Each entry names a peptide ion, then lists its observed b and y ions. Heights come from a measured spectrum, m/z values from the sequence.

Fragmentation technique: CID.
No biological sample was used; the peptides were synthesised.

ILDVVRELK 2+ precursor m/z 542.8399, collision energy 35
(227.175,176) <b2>
(260.197,479) <y2>
(273.174,5) <y4 2+>
(342.202,276) <b3>
(348.724,4) <b6 2+>
(372.242,227) <y6 2+>
(389.239,27) <y3>
(413.245,120) <b7 2+>
(429.756,338) <y7 2+>
(441.271,65) <b4>
(469.787,41) <b8 2+>
(486.298,631) <y8 2+>
(545.341,1) <y4>
(644.409,364) <y5>
(696.440,79) <b6>
(743.477,331) <y6>
(825.483,999) <b7>
(858.504,990) <y7>
(938.567,389) <b8>
(971.588,81) <y8>

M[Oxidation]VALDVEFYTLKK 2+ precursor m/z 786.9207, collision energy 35
(247.111,169) <b2>
(275.208,52) <y2>
(318.148,436) <b3>
(388.292,58) <y3>
(400.239,25) <y6 2+>
(431.232,134) <b4>
(489.340,170) <y4>
(514.295,43) <y8 2+>
(546.259,240) <b5>
(571.808,50) <y9 2+>
(628.350,160) <y10 2+>
(645.328,154) <b6>
(652.403,383) <y5>
(663.869,798) <y11 2+>
(713.403,149) <y12 2+>
(713.868,149) <b12 2+>
(774.370,156) <b7>
(799.471,333) <y6>
(921.439,83) <b8>
(928.514,584) <y7>
(1027.582,670) <y8>
(1084.502,62) <b9>
(1142.609,999) <y9>
(1185.550,55) <b10>
(1255.693,648) <y10>
(1298.634,62) <b11>
(1326.730,654) <y11>
(1425.799,31) <y12>
(1426.729,35) <b12>

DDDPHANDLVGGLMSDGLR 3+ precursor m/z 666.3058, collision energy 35
(231.061,11) <b2>
(274.145,5) <y5 2+>
(288.203,44) <y2>
(326.122,9) <b6 2+>
(339.666,44) <y6 2+>
(345.224,140) <y3>
(346.088,29) <b3>
(383.144,18) <b7 2+>
(396.208,57) <y7 2+>
(424.718,65) <y8 2+>
(440.657,7) <b8 2+>
(443.141,22) <b4>
(453.229,203) <y9 2+>
(460.251,263) <y4>
(497.199,147) <b9 2+>
(502.763,139) <y10 2+>
(546.733,305) <b10 2+>
(547.283,999) <y5>
(559.305,33) <y11 2+>
(575.244,184) <b11 2+>
(603.755,257) <b12 2+>
(651.237,441) <b6>
(660.297,159) <b13 2+>
(678.324,825) <y6>
(709.359,5) <y14 2+>
(725.817,764) <b14 2+>
(765.280,38) <b7>
(769.333,319) <b15 2+>
(777.888,15) <y15 2+>
(791.408,126) <y7>
(826.415,314) <y16 2+>
(826.846,314) <b16 2+>
(848.429,175) <y8>
(855.357,135) <b17 2+>
(880.307,21) <b8>
(883.928,28) <y17 2+>
(905.451,510) <y9>
(911.899,226) <b18 2+>
(941.442,23) <y18 2+>
(993.391,209) <b9>
(1004.519,65) <y10>
(1092.459,219) <b10>
(1117.603,5) <y11>
(1149.481,36) <b11>
(1206.502,87) <b12>
(1232.630,1) <y12>
(1319.586,27) <b13>
(1709.707,1) <b17>

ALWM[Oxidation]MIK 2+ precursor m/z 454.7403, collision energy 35
(147.113,34) <y1>
(185.128,221) <b2>
(260.197,29) <y2>
(269.640,1) <y4 2+>
(362.680,336) <y5 2+>
(371.208,48) <b3>
(391.237,16) <y3>
(419.222,64) <y6 2+>
(518.243,10) <b4>
(538.273,131) <y4>
(649.284,30) <b5>
(724.352,999) <y5>
(762.368,131) <b6>
(837.436,7) <y6>

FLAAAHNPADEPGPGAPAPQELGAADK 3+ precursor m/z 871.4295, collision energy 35
(261.160,2) <b2>
(262.140,5) <y2>
(306.169,1) <b6 2+>
(332.197,2) <b3>
(333.177,10) <y3>
(352.185,11) <y7 2+>
(363.190,1) <b7 2+>
(403.234,2) <b4>
(404.214,7) <y4>
(416.214,1) <y8 2+>
(447.235,3) <b9 2+>
(461.235,50) <y5>
(464.740,58) <y9 2+>
(474.271,1) <b5>
(500.259,6) <y10 2+>
(504.749,11) <b10 2+>
(548.785,232) <y11 2+>
(569.270,15) <b11 2+>
(574.320,25) <y6>
(584.304,24) <y12 2+>
(611.330,13) <b6>
(617.796,15) <b12 2+>
(646.307,25) <b13 2+>
(661.341,235) <y14 2+>
(689.852,13) <y15 2+>
(694.833,31) <b14 2+>
(703.362,26) <y7>
(723.344,201) <b15 2+>
(725.373,40) <b7>
(738.378,812) <y16 2+>
(758.863,999) <b16 2+>
(802.899,72) <y17 2+>
(807.389,28) <b17 2+>
(822.426,13) <b8>
(831.421,26) <y8>
(842.908,140) <b18 2+>
(860.413,16) <y18 2+>
(891.434,1) <b19 2+>
(893.463,29) <b9>
(895.931,7) <y19 2+>
(928.473,159) <y9>
(944.458,36) <y20 2+>
(955.463,13) <b20 2+>
(999.511,22) <y10>
(1001.479,15) <y21 2+>
(1008.490,88) <b10>
(1019.984,36) <b21 2+>
(1070.009,2) <y22 2+>
(1076.526,94) <b22 2+>
(1096.563,853) <y11>
(1105.037,15) <b23 2+>
(1105.527,30) <y23 2+>
(1137.532,371) <b11>
(1140.556,67) <b24 2+>
(1141.046,67) <y24 2+>
(1167.600,46) <y12>
(1176.074,13) <b25 2+>
(1176.564,66) <y25 2+>
(1224.622,15) <y13>
(1233.588,19) <b26 2+>
(1234.585,15) <b12>
(1291.607,78) <b13>
(1321.675,30) <y14>
(1378.696,13) <y15>
(1388.659,1) <b14>
(1445.681,6) <b15>
(1475.749,10) <y16>
(1516.718,76) <b16>
(1604.792,1) <y17>
(1684.808,11) <b18>
(1790.856,1) <y19>
(1887.908,1) <y20>
(1909.919,1) <b20>

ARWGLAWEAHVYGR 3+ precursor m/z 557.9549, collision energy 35
(175.119,56) <y1>
(198.106,5) <y3 2+>
(228.146,42) <b2>
(232.140,60) <y2>
(236.127,4) <b4 2+>
(292.669,4) <b5 2+>
(316.169,477) <y5 2+>
(328.187,14) <b6 2+>
(351.688,440) <y6 2+>
(395.204,722) <y3>
(414.225,21) <b3>
(416.209,79) <y7 2+>
(421.227,92) <b7 2+>
(471.246,98) <b4>
(485.748,175) <b8 2+>
(494.272,999) <y4>
(509.249,192) <y8 2+>
(521.267,129) <b9 2+>
(544.767,93) <y9 2+>
(584.330,147) <b5>
(589.796,732) <b10 2+>
(601.309,33) <y10 2+>
(629.820,50) <y11 2+>
(631.331,624) <y5>
(639.331,438) <b11 2+>
(655.367,485) <b6>
(702.368,494) <y6>
(720.862,143) <b12 2+>
(722.860,275) <y12 2+>
(749.373,70) <b13 2+>
(800.910,8) <y13 2+>
(831.411,195) <y7>
(841.447,228) <b7>
(970.489,387) <b8>
(1017.490,51) <y8>
(1041.526,370) <b9>
(1088.527,11) <y9>
(1178.585,5) <b10>
(1201.611,1) <y10>
(1258.633,1) <y11>

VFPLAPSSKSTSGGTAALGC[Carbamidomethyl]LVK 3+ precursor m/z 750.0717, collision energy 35
(246.181,26) <y2>
(247.144,44) <b2>
(260.152,20) <y4 2+>
(344.197,21) <b3>
(345.204,4) <y6 2+>
(359.265,16) <y3>
(416.241,15) <y8 2+>
(457.281,46) <b4>
(464.269,14) <b9 2+>
(495.276,19) <y10 2+>
(519.296,109) <y4>
(528.318,243) <b5>
(558.308,40) <b11 2+>
(567.303,34) <y12 2+>
(576.317,311) <y5>
(601.824,75) <b12 2+>
(617.827,36) <y13 2+>
(625.371,30) <b6>
(630.335,35) <b13 2+>
(661.343,44) <y14 2+>
(689.401,182) <y6>
(709.370,115) <b15 2+>
(712.403,124) <b7>
(725.390,231) <y15 2+>
(744.888,1) <b16 2+>
(760.439,152) <y7>
(780.407,172) <b17 2+>
(799.435,25) <b8>
(812.422,56) <y17 2+>
(831.476,120) <y8>
(836.949,489) <b18 2+>
(860.949,876) <y18 2+>
(865.460,109) <b19 2+>
(896.467,340) <y19 2+>
(927.530,60) <b9>
(932.523,44) <y9>
(945.475,61) <b20 2+>
(953.009,73) <y20 2+>
(989.545,47) <y10>
(1001.536,999) <y21 2+>
(1002.017,999) <b21 2+>
(1014.562,42) <b10>
(1046.566,37) <y11>
(1051.551,717) <b22 2+>
(1075.070,53) <y22 2+>
(1115.609,35) <b11>
(1133.598,17) <y12>
(1202.642,22) <b12>
(1234.646,5) <y13>
(1259.663,8) <b13>
(1316.684,4) <b14>
(1321.678,2) <y14>
(1417.732,2) <b15>
(1449.773,3) <y15>
(1672.891,2) <b18>

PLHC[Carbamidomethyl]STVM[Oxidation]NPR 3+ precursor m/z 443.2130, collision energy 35
(174.605,7) <b3 2+>
(175.119,18) <y1>
(193.611,6) <y3 2+>
(211.144,16) <b2>
(254.620,71) <b4 2+>
(267.129,104) <y4 2+>
(272.172,131) <y2>
(298.136,78) <b5 2+>
(316.663,199) <y5 2+>
(348.203,212) <b3>
(348.660,212) <b6 2+>
(367.187,71) <y6 2+>
(386.215,299) <y3>
(398.195,287) <b7 2+>
(410.703,49) <y7 2+>
(471.712,160) <b8 2+>
(490.718,108) <y8 2+>
(508.234,44) <b4>
(528.734,67) <b9 2+>
(533.250,999) <y4>
(559.247,49) <y9 2+>
(577.260,30) <b10 2+>
(595.266,58) <b5>
(615.790,40) <y10 2+>
(632.318,210) <y5>
(696.313,210) <b6>
(733.366,102) <y6>
(795.382,62) <b7>
(820.398,21) <y7>
(942.417,5) <b8>
(980.429,3) <y8>

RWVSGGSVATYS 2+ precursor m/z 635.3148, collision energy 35
(269.113,371) <y2>
(343.188,30) <b2>
(370.161,147) <y3>
(415.219,107) <b8 2+>
(441.198,195) <y4>
(442.256,243) <b3>
(450.738,65) <b9 2+>
(501.262,306) <b10 2+>
(529.288,186) <b4>
(540.266,75) <y5>
(582.793,621) <b11 2+>
(586.310,34) <b5>
(643.331,20) <b6>
(684.320,12) <y7>
(730.363,100) <b7>
(741.341,48) <y8>
(828.373,180) <y9>
(829.432,559) <b8>
(900.469,707) <b9>
(927.442,28) <y10>
(1001.516,999) <b10>
(1113.521,1) <y11>
(1164.580,14) <b11>